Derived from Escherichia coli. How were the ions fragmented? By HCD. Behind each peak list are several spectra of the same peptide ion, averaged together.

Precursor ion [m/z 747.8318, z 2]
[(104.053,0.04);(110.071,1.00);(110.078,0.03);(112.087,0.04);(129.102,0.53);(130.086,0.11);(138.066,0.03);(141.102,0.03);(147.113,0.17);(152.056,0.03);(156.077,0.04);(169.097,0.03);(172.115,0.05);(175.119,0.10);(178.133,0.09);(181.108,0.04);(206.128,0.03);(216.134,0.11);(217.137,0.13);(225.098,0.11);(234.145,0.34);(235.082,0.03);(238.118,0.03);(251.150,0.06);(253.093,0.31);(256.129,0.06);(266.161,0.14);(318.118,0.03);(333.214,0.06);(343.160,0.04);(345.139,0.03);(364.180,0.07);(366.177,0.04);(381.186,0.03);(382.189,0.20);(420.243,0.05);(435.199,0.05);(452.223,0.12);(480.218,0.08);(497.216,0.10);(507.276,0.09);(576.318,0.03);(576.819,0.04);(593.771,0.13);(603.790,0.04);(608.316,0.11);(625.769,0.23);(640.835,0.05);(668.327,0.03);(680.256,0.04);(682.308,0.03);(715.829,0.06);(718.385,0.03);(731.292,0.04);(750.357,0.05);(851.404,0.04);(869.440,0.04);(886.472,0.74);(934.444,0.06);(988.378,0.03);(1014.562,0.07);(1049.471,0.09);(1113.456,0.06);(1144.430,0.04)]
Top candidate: MLHDM(ox)TGADSSVSK
Certainty: confident, 99%
Other possibilities: none found
Mods: oxidation on M5
Chemical formula: C59H99N17O24S2
Monoisotopic mass: 1493.6490 Da
Cleavages seen: 11 of 13
Protein match: Uncharacterized protein YheO (yheO, P64624)
Taxon: Escherichia coli
Residues the ladder does not order: G7-D9
Peak assignments: immonium M = 104.05, immonium H = 110.07, y1-H2O = 129.10, y1-NH3 = 130.09, y1 = 147.11, y2-H2O = 216.13, a2 = 217.14, int(HD-CO) = 225.10, y2 = 234.15, int(LH) = 251.15, int(HD) = 253.09, y3 = 333.21, int(TGAD) = 345.14, b3-H2O = 364.18, int(LHD) = 366.18, b3 = 382.19, y4 = 420.24, b4 = 497.22, y5 = 507.28, y12-CH4SO++ = 593.77, y12++ = 625.77, y13++ = 682.31, precursor-CH4SO++ = 715.83, y8 = 750.36, y9 = 851.40, y10-CH4SO = 934.44, b9 = 988.38, y11-CH4SO = 1049.47, y11 = 1113.46, b11-H2O = 1144.43